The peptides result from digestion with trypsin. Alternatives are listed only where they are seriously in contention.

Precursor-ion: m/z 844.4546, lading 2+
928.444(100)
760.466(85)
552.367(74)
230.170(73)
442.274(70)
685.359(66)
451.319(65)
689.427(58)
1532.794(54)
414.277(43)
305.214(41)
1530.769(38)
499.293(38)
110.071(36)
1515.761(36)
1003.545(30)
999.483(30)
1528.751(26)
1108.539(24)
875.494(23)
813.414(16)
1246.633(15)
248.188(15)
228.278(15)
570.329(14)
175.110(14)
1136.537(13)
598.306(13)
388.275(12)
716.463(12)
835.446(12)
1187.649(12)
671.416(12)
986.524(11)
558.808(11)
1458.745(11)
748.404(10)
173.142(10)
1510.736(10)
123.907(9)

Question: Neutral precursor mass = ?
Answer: Subtract 1.00728 from the m/z and multiply the result by 2: 1686.895 Da.

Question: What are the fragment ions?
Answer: 451.32 = y1 | 552.37 = y2 | 689.43 = y3 | 760.47 = y4 | 875.49 = y5 | 1003.55 = y6 | 1246.63 = y9 | 442.27 = b1 | 499.29 = b2 | 570.33 = b3 | 685.36 = b4 | 813.41 = b5 | 928.44 = b6 | 999.48 = b7 | 1136.54 = b8 | 671.42 = y3-H2O | 986.52 = y6-NH3 | 414.28 = a1 | 1108.54 = a8 | 835.45 = precursor-H2O++ | 110.07 = imm(H) | 305.21 = tag ion

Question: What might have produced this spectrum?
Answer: (+304.21)-HGADQDAHTK(+304.21) - 0.99

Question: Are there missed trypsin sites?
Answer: None.

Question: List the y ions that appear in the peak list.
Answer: y1, y2, y3, y4, y5, y6 and y9.

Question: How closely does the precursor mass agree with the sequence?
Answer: The calculated m/z is 844.4540, so the error is +0.7 ppm.